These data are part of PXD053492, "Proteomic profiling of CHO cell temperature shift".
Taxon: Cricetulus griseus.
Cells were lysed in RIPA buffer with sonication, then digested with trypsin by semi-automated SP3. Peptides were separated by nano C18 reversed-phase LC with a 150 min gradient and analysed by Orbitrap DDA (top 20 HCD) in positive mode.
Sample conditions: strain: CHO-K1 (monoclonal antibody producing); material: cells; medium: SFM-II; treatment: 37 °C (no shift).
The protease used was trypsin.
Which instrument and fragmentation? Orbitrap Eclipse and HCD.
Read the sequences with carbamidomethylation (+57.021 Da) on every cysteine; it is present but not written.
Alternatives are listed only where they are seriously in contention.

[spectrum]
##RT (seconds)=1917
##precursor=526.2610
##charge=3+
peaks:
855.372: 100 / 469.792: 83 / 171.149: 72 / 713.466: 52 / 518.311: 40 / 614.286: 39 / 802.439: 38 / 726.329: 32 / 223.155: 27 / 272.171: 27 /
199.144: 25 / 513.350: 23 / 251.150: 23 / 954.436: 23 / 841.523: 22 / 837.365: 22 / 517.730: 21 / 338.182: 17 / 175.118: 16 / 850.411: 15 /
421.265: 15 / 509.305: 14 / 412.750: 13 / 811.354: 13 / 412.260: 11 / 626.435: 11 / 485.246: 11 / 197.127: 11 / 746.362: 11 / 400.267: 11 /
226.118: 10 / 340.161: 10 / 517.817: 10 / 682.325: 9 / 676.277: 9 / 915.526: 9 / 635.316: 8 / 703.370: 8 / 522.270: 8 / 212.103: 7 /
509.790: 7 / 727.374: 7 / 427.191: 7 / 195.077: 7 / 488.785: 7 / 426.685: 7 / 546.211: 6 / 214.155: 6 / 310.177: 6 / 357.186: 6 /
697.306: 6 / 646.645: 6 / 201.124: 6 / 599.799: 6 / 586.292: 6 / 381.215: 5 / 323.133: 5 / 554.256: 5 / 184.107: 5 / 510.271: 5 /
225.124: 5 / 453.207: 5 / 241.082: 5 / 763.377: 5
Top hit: REAQELSQNTCIK [0.90]
Elemental formula: C63H109N21O24S
Calculated mass: 1575.7675 Da
Precursor error: -4.0 ppm
Bond coverage: 6 of 12
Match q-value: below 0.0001
Neutral mass: 1575.761 Da
Residues whose order the peaks leave open: R1-A3, N9-K13
Fragment matches:
340.161: b3-NH3
357.186: b3
485.246: b4
586.292: a5
614.286: b5
635.316: y5
727.374: b6
746.362: y6-NH3
763.377: y6
850.411: y7
Another precursor seems to contribute: NPQSILKPR/2 at m/z 526.81, with y1 175.118, b2 212.103, y2 272.171, y3 400.267, b4 427.191, y4 513.350, y5 626.435, y6 713.466, y7 841.523